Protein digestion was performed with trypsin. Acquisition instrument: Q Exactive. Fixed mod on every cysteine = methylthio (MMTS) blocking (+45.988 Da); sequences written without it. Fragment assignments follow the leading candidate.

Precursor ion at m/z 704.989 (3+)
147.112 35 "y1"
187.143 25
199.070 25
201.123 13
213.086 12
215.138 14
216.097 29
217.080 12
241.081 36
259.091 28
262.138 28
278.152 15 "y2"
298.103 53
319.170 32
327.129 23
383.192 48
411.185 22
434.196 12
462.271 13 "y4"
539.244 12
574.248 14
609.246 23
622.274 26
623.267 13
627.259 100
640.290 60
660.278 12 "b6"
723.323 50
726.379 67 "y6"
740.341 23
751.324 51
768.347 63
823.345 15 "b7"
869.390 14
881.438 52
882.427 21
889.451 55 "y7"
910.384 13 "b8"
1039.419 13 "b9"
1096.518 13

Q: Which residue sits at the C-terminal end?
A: K, lysine.

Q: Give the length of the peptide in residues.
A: Peptide length = 18 residues.

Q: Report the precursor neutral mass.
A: 2111.945 Da, obtained as 3 × (m/z − 1.00728).

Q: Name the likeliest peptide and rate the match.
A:
  KEEDGTYSENAYYTAIMK - confident, 99%

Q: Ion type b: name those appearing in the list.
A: b6, b7, b8 and b9.

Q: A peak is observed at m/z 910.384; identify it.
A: The signal at m/z 910.384 is annotated b8: the first 8 residues (KEEDGTYS), charge 1+.

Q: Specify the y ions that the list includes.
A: y1, y2, y4, y6 and y7.

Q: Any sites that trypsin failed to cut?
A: The missed-cleavage count is 1, with no cut after K1.